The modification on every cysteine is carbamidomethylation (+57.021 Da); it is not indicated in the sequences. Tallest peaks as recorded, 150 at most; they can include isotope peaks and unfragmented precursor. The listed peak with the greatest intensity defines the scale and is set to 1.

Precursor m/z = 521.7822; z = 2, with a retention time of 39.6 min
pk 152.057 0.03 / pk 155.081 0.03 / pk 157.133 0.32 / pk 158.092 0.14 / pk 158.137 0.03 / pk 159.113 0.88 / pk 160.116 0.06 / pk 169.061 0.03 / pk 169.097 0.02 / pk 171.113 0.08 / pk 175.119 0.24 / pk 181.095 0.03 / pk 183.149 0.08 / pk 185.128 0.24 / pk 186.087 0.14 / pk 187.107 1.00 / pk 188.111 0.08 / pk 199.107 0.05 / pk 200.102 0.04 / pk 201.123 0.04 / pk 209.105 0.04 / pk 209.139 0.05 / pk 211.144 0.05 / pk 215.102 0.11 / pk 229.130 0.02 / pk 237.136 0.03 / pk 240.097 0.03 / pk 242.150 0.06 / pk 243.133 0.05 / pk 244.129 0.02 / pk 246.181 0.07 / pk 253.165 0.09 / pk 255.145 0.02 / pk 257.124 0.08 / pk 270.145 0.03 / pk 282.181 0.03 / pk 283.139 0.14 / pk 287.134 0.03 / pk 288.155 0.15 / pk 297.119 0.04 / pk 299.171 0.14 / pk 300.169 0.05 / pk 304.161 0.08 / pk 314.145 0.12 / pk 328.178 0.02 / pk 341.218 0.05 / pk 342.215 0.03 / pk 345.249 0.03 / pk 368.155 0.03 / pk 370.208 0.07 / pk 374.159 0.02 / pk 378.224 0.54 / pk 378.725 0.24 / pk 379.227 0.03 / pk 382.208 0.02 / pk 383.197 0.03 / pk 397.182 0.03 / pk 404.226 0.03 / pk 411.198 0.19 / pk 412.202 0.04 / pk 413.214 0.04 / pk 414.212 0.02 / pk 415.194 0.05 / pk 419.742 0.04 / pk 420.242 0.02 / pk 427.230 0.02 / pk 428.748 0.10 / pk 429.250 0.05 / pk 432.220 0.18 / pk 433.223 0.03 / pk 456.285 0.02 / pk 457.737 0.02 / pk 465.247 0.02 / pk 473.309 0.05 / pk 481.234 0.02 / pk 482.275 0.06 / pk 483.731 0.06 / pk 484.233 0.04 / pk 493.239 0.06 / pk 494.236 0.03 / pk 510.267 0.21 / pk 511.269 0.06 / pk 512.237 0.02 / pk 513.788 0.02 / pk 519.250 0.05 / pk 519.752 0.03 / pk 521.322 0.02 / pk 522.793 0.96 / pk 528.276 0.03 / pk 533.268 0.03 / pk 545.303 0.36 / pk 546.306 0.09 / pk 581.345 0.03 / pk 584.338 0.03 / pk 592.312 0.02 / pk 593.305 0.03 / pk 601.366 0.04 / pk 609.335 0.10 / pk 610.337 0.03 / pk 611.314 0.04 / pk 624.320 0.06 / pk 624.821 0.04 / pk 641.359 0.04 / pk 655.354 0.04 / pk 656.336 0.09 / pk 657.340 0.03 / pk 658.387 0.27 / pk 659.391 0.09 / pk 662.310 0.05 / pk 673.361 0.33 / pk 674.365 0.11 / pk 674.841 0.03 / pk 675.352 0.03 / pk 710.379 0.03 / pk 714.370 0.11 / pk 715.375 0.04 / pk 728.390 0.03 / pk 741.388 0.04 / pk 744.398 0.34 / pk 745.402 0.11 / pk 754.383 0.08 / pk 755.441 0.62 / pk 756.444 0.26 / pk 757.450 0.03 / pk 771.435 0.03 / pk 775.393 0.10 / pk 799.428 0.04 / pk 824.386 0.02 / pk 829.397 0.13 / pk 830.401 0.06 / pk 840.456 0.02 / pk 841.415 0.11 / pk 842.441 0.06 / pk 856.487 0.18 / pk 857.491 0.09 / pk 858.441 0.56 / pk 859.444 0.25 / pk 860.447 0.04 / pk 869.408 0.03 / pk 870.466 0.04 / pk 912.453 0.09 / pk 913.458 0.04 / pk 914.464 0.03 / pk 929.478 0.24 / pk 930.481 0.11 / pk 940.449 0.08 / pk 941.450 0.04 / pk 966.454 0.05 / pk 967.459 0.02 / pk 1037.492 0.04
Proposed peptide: LANAQLQER - 90%
Modifications: none
Molecular formula: C43H75N15O15
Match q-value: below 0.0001
Protein: WHEP-TRS domain-containing protein (SPO1866, Q5LSA2)
Position in protein: 53-61
Organism: Ruegeria pomeroyi
Fragment ions:
157.133 a2
158.092 y1-NH3
158.137 a2+i
175.119 y1
185.128 b2
257.124 internal ANA
287.134 y2-NH3
299.171 b3
304.161 y2
314.145 internal NAQ
328.178 y5-H2O²⁺
342.215 a4
370.208 b4
414.212 y3-H2O
415.194 y3-NH3
427.230 internal NAQL
432.220 y3
433.223 y3+i
465.247 y8²⁺
528.276 y4-NH3
545.303 y4
546.306 y4+i
655.354 y5-H2O
656.336 y5-NH3
657.340 y5-NH3+i
673.361 y5
674.365 y5+i
744.398 y6
745.402 y6+i
841.415 y7-NH3
858.441 y7
859.444 y7+i
860.447 y7+2i
912.453 y8-NH3
913.458 y8-NH3+i
914.464 y8-NH3+2i
929.478 y8
930.481 y8+i
Likely co-fragmented peptide: SVTPGQQVVK (2+), giving b2 187.107, y2 246.181, b3 288.155, y3 345.249, y4 473.309, y5 601.366, y6 658.387, y7 755.441, y8 856.487

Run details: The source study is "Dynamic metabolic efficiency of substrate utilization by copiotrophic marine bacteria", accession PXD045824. Organisms in this study: Alteromonas macleodii and Ruegeria pomeroyi DSS-3. Conditions of this sample: strain: DSS-3; material: cells; medium: glucose + acetate. Protease used: trypsin. The data come from Orbitrap Fusion.